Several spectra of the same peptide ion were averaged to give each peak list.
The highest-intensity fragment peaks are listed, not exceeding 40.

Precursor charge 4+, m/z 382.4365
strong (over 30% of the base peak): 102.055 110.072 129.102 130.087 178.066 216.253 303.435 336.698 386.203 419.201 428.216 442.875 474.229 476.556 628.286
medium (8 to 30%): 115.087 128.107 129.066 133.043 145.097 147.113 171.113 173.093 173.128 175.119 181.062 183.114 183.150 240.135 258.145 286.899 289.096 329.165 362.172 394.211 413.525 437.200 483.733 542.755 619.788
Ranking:
  VTAGNHC[Carbamidomethyl]DNLRNR [0.99]
Mods: carbamidomethylation on C7
Calculated mass: 1525.7168 Da
Explained intensity: 48%
Matched peaks:
y1 +R: 175.12
y5^2: 336.70
y6^2 +D: 394.21
y7^2 +C[Carbamidomethyl]: 474.23
y8^2 +H: 542.76
y8^3: 362.17
y10^2 +GN: 628.29
y10^3: 419.20
y11^3 +A: 442.88
y12^3 +T: 476.56
b11^2: 619.79
b11^3: 413.53
b2-H2O: 183.11
a2: 173.13
internal-AG: 129.07
internal-TA-CO: 145.10
internal-TA: 173.09
imm(H): 110.07
imm(C(cam)): 133.04

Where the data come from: Source species: Escherichia coli. The technique used to fragment the peptides was HCD.